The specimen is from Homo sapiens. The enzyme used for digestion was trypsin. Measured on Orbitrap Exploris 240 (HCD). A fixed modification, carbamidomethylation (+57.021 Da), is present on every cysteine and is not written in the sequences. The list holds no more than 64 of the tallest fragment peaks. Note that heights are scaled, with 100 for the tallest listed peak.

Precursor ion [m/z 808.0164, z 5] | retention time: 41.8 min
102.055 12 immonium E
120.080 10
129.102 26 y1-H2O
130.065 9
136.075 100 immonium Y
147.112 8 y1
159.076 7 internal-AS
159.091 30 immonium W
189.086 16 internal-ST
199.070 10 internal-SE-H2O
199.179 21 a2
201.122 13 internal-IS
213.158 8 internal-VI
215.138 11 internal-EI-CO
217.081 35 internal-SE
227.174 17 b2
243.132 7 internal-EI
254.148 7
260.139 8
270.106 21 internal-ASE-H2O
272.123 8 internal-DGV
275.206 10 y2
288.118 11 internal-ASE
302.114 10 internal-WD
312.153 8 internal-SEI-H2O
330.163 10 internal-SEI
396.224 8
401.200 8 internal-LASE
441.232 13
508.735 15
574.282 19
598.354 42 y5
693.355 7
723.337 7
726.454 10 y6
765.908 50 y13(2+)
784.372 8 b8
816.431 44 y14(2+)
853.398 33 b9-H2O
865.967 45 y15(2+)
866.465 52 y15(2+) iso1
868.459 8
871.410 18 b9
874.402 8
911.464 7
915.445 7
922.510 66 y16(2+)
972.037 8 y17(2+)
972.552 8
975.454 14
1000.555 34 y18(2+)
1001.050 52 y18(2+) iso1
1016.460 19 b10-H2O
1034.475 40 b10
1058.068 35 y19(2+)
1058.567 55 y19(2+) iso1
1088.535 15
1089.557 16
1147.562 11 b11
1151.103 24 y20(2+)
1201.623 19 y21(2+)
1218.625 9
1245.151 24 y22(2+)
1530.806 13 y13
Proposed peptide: ILGQEGDASYLASEISTWDGVIVTPSEKAYEKPPEKK
Confidence in the match: 99%
Alternative assignments: -
PTMs: none
Chemical formula: C181H283N43O61
Calculated mass: 4035.0365 Da
Error: +2.3 ppm
Explained intensity: 85%
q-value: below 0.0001
Protein match: Interleukin enhancer-binding factor 2 (ILF2, Q12905)
Organism: Homo sapiens
Observed mass: 4035.046 Da
Order taken from the database: G3-A8, A12-I15, P25-E31, P33-E35